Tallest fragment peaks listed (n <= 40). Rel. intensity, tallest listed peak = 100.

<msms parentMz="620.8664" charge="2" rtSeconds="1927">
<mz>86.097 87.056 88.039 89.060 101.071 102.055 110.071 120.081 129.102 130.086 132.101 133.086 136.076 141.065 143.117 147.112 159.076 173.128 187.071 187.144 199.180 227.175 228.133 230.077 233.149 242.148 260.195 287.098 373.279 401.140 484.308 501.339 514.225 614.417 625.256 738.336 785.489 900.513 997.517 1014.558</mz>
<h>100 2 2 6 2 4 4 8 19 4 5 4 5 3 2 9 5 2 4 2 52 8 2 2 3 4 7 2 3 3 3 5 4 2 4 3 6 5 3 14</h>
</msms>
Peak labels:
86.097 imm(L/I)
87.056 imm(N)
88.039 imm(D)
101.071 imm(Q)
129.102 y_1-H2O
130.086 y_1-NH3
147.112 y_1
199.180 a_2
227.175 b_2
228.133 IN internal
230.077 ND internal
242.148 IQ internal
260.195 y_2
287.098 NDG internal
373.279 y_3
401.140 NDGN internal
484.308 y_4-NH3
501.339 y_4
614.417 y_5
785.489 y_7
900.513 y_8
997.517 y_9-NH3
1014.558 y_9
Ranking:
  IINDGNIQILK [very high]
Elemental formula: C55H97N15O17 | Cleavages seen: 8 of 10 | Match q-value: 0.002 | Neutral mass: 1239.718 Da | Order not fixed by the main ion series: G5-N6

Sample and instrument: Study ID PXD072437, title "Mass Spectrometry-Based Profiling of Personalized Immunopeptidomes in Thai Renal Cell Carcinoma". The sample was obtained from Homo sapiens. The sample: material: kidney tumour tissue; clinical group: renal cell carcinoma; extract: HLA class I immunopeptides (W6/32 immunoprecipitation); fraction: 3. The peptides went into the measurement without being digested by a protease. Spectra were acquired on Q Exactive HF.